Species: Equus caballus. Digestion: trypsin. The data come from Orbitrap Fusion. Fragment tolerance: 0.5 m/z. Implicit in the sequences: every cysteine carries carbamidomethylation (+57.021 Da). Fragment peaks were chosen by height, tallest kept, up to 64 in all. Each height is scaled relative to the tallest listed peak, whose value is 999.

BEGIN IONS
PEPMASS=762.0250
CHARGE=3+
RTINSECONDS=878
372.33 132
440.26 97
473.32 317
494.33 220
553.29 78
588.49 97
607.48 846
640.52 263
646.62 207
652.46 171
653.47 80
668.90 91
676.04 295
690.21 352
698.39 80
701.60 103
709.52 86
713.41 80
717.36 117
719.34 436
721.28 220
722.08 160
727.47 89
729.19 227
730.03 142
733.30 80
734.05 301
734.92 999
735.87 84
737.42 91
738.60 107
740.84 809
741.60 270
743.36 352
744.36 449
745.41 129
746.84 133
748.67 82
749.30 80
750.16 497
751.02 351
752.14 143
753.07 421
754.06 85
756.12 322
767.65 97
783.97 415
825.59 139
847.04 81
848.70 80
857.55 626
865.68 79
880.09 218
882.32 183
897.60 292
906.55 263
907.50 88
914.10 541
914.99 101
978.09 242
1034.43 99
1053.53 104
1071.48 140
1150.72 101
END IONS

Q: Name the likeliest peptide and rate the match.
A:
1) ESLQLM[+15.9949]ESHPEQRDDIGQR (prob. 0.99)

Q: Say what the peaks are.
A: 607.48 = y10²⁺, 857.55 = y14²⁺, 914.10 = y15²⁺, 719.34 = y12²⁺ or y18³⁺, 783.97 = y13²⁺, 690.21 = y17³⁺, 756.12 = precursor-H2O³⁺, 473.32 = y4, 676.04 = y11²⁺, 897.60 = b15-H2O²⁺, 640.52 = b11-H2O²⁺, 906.55 = b15²⁺, 978.09 = y16²⁺, 494.33 = y8²⁺, 652.46 = y16³⁺, 1071.48 = b9, 1034.43 = y17²⁺, 440.26 = b4-H2O, 588.49 = y5, 713.41 = b12²⁺, 553.29 = b5-H2O

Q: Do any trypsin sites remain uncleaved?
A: 1; cleavage was missed after R13.

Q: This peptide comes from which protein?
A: Spectrin beta chain (SPTB, A0A3Q2HTV6), residues 1017 to 1035.

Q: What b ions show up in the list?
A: b9, b12 and b15.

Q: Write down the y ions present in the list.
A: y4, y5, y8, y10, y11, y13, y14, y15, y16 and y17.